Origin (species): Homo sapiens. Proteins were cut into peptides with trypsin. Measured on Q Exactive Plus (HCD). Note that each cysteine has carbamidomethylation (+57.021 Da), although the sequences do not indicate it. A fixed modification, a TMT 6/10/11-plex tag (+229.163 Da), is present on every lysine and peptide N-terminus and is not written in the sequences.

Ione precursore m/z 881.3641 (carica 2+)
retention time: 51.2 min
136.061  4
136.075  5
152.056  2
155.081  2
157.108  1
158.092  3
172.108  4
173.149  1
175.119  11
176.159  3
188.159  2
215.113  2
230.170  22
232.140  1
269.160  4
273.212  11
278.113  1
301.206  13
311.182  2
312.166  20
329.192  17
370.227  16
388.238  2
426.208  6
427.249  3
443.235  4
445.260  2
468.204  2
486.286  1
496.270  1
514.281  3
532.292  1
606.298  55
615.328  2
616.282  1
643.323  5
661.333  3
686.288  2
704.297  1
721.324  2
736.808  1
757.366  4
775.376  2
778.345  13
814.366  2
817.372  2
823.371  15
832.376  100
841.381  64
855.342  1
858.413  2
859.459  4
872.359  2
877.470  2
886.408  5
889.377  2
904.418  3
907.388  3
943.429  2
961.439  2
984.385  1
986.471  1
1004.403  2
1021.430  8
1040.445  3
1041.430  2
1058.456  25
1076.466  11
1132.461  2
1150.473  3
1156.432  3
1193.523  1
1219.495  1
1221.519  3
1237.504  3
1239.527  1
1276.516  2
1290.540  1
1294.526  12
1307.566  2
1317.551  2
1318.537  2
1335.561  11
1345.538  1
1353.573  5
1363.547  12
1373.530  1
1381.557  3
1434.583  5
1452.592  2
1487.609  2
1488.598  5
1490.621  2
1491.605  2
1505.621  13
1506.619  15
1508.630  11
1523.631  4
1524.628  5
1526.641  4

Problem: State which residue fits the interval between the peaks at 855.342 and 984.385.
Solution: Observed difference: 129.043. Matching residue: glutamate (E). Residue mass: 129.043.

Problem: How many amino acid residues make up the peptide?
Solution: Length: 14 residues.

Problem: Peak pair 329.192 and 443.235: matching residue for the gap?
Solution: The separation is 114.043, consistent with asparagine (N) at residue mass 114.043.

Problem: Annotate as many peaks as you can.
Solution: 136.075 Y immonium, 155.081 int. PG, 157.108 y_1-H2O, 158.092 y_1-NH3, 175.119 y_1, 215.113 y_2-NH3, 230.170 intact tag, 232.140 y_2, 273.212 a_1, 278.113 int. YN, 301.206 b_1, 311.182 y_3-H2O, 312.166 y_3-NH3, 329.192 y_3, 370.227 b_2-H3PO4, 426.208 y_4-NH3, 427.249 b_3-H3PO4, 443.235 y_4, 468.204 b_2, 514.281 b_4-H3PO4, 606.298 y_5, 643.323 b_5-H3PO4, 704.297 y_6-NH3, 721.324 y_6, 757.366 b_6-H3PO4, 778.345 y_7, 832.376 p-H3PO4++, 855.342 b_6, 872.359 p-H2O++, 886.408 b_7-H3PO4, 889.377 y_8-H2O, 907.388 y_8, 943.429 b_8-H3PO4, 984.385 b_7, 1004.403 y_9-NH3, 1021.430 y_9, 1058.456 b_9-H3PO4, 1132.461 y_10-H2O, 1150.473 y_10, 1156.432 b_9, 1219.495 y_11-H2O, 1221.519 b_10-H3PO4, 1237.504 y_11, 1276.516 y_12-H2O, 1294.526 y_12, 1335.561 b_11-H3PO4, 1363.547 y_13-H3PO4

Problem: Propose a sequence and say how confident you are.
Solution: {"AS(+79.97)GSENEGDYNPGR": 0.90, "ASGS(+79.97)ENEGDYNPGR": 0.05}

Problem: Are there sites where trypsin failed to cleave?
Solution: No, none.

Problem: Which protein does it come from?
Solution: DNA topoisomerase 2-beta (TOP2B, Q02880), residues 1549 to 1562.